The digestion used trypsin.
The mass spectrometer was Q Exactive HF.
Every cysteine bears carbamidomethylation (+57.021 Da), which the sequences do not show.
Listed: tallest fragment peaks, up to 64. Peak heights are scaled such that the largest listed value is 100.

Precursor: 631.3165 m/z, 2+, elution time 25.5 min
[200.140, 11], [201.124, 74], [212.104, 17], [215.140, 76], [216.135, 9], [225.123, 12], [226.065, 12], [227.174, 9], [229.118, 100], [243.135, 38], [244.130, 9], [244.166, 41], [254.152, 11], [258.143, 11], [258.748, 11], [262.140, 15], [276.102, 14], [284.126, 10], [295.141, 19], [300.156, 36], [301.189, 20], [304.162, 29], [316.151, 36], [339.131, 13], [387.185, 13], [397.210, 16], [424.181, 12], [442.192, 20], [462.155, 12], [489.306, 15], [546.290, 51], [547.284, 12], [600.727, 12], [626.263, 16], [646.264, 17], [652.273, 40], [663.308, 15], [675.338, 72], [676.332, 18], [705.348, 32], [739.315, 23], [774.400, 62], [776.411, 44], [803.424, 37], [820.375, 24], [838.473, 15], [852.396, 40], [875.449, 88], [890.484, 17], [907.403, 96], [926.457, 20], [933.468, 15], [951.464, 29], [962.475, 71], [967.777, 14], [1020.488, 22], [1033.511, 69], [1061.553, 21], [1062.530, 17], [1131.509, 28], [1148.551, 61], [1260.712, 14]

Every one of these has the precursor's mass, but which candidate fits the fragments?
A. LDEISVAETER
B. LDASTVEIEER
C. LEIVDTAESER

B fits best. How many b and y ions match? 4 for A, 11 for B and 3 for C.

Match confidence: almost certain
Ion assignments: 201.124 (a2), 215.140 (internal EI-CO), 225.123 (internal EI-H2O), 229.118 (b2), 243.135 (internal EI), 300.156 (b3), 304.162 (y2), 387.185 (b4), 546.290 (y4), 675.338 (y5), 774.400 (y6), 875.449 (y7), 962.475 (y8), 1033.511 (y9), 1131.509 (y10-NH3), 1148.551 (y10)